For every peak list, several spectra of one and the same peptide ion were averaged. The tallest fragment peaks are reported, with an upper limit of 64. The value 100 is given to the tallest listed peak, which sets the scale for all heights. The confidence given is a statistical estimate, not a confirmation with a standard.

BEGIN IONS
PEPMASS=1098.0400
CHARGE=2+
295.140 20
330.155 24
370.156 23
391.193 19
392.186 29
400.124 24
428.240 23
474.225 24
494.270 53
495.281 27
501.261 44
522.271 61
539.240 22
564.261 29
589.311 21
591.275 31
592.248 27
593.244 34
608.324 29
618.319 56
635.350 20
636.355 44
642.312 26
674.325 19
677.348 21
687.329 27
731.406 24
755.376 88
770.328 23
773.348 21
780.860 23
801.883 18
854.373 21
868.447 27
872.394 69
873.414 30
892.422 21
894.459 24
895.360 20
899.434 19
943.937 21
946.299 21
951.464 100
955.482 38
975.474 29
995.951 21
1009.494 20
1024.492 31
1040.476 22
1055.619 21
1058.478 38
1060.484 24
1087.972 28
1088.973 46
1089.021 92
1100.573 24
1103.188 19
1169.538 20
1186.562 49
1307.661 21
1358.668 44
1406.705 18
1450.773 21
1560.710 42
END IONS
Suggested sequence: FFNIISDATSGSSLHNITDR
Probability: 99%
Modified residues: none
Elemental formula: C95H147N27O33
Monoisotopic mass: 2194.0655 Da
Matched intensity: 37%
Residues whose order the peaks leave open: N3-I4, S6-D7, A8-T9, S10-S12, N16-I17, T18-R20
Peaks accounted for: b2 (295.140) | y3 (391.193) | NIIS internal (428.240) | a4 (494.270) | a4 iso1 (495.281) | b4 (522.271) | y5 (618.319) | b5 (635.350) | y6 (755.376) | y15++ (780.860) | y7 (868.447) | y8 (955.482) | b9 (1009.494) | y19++ (1024.492) | parent-H2O++ (1089.021) | y11-NH3 (1169.538) | y11 (1186.562) | y13 (1358.668) | y15 (1560.710)

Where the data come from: This sample is of Zea mays origin. The fragmentation method was CID.